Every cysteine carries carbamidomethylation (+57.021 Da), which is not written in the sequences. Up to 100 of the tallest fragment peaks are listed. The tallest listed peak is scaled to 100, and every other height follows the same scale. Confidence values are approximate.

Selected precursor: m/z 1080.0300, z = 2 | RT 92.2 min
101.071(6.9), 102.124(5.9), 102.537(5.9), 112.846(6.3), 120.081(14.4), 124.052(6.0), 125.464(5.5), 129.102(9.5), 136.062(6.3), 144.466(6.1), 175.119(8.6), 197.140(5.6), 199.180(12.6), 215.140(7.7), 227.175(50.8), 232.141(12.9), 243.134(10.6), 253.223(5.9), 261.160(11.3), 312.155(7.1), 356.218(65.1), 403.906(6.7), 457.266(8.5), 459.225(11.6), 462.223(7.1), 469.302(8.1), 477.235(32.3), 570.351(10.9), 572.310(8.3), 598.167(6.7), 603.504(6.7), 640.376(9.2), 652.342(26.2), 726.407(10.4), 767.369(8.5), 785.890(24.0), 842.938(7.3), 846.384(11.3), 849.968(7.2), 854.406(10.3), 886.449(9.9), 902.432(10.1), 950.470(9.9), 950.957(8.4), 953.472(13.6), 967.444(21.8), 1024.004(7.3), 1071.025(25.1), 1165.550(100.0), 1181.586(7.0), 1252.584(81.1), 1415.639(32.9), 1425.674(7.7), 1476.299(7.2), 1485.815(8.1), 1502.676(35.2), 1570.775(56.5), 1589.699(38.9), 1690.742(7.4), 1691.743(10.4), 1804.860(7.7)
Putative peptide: LLELTSSYSPDVSDYKEGR (prob. 0.99)
Calculated monoisotopic mass: 2158.0430 Da; Error: +1.1 ppm; Intensity explained: 60%; Cleavages seen: 14 of 18; From protein: Coilin (COIL, P38432); Stretches of unproven order: P10-D11, Y15-E17
Fragment matches: 1165.550 y10, 1252.584 y11, 356.218 b3, 227.175 b2, 1589.699 y14, 1502.676 y13, 1415.639 y12, 652.342 y5, 1071.025 precursor-H2O²⁺, 953.472 y8, 232.141 y2, 199.180 a2, 570.351 b5, 243.134 int. LE, 726.407 b7-H2O, 854.406 y7, 902.432 y16²⁺, 175.119 y1, 457.266 int. LELT, 767.369 y6, 469.302 b4, 215.140 int. LT, 312.155 int. PDV

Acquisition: The sample material stems from Homo sapiens. Digested with trypsin. The fragments were produced by HCD.